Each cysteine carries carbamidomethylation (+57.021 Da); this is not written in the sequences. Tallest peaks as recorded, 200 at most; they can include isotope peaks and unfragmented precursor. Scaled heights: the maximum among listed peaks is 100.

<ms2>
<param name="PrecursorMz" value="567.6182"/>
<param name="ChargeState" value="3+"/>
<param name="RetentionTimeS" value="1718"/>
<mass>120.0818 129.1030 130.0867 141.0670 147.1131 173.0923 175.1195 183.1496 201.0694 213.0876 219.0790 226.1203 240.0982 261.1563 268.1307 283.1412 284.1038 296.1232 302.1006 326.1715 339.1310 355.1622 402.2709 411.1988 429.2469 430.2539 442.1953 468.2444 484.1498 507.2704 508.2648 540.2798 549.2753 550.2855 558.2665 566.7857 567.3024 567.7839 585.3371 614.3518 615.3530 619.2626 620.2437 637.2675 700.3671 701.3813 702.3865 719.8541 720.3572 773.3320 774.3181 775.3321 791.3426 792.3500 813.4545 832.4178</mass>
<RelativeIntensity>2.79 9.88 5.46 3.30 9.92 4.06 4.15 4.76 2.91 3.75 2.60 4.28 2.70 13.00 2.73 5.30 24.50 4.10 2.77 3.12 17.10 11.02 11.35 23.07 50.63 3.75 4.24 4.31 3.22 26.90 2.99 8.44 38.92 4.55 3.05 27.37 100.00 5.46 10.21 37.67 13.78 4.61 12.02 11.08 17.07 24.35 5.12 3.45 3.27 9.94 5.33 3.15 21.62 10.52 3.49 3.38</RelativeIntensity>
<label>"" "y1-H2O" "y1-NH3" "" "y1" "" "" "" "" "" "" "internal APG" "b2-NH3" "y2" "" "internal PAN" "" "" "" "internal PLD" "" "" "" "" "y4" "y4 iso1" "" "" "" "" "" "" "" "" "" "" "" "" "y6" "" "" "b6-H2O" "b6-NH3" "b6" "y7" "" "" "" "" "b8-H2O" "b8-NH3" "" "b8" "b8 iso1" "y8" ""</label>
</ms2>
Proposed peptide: QQHGDAPGPLDGVPANK
Estimated probability: 99%
Next best: -
Modified residues: none; Theoretical neutral mass: 1699.8278 Da; Mass error: +2.9 ppm; Explained intensity: 32%; Backbone bonds with an ion: 8 of 16; Order not fixed by the main ion series: Q1-A6, P7-G8, G12-V13, P14-A15

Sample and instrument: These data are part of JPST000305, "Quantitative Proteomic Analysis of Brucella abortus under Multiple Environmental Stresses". The origin of the sample is Brucella abortus. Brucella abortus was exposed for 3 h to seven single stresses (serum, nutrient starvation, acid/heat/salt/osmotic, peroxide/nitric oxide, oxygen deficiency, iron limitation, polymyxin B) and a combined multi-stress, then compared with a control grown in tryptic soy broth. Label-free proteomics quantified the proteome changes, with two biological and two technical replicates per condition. The sample: strain: 104-M; material: cells. The digest was prepared with trypsin. Instrument for these spectra: Q Exactive.